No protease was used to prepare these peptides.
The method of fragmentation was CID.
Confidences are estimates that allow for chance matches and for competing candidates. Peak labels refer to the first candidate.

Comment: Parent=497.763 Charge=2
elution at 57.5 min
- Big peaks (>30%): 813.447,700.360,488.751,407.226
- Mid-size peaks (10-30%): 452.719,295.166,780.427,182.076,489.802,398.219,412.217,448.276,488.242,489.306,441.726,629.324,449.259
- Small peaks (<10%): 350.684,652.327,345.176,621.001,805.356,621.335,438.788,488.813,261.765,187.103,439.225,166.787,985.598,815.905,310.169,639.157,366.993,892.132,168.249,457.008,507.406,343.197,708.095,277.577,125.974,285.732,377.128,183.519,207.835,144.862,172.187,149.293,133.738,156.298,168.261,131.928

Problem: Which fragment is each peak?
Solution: 295.166 y2 +LY | 652.327 y6 | 780.427 y7 +K | 343.197 b3 +DVK | 629.324 b6 +GQT | 700.360 b7 +A | 350.684 b7^2+ | 813.447 b8 +L | 407.226 b8^2+ | 398.219 b8-H2O^2+ | 488.751 precursor-H2O^2+

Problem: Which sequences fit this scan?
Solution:
1) DVKGQTALY (confidence 0.99)